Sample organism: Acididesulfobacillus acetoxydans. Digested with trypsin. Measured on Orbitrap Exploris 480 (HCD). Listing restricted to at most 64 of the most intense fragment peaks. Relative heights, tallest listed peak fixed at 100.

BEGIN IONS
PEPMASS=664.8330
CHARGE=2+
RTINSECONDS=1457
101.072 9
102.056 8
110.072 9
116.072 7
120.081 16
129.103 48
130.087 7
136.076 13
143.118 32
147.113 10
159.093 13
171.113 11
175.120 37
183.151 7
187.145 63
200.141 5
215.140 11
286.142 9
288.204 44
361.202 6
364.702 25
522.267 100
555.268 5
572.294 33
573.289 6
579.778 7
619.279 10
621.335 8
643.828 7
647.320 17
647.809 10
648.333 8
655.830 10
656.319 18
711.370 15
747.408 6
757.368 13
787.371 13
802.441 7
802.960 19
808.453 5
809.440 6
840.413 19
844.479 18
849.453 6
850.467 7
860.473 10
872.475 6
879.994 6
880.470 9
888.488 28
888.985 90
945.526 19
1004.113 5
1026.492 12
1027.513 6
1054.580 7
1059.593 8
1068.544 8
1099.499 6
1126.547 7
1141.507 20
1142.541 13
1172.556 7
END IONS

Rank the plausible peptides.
{"GIDWERPNWR": "99%"}

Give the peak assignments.
102.056: imm(E), 143.118: a2, 159.093: imm(W), 171.113: b2, 175.120: y1, 286.142: b3, 361.202: y2, 364.702: y5^2+, 522.267: y7^2+, 555.268: y4-NH3, 572.294: y4, 579.778: y8^2+, 655.830: parent-H2O^2+, 656.319: parent-NH3^2+, 711.370: y5-NH3, 757.368: b6, 840.413: y6-NH3, 1026.492: y7-NH3, 1141.507: y8-NH3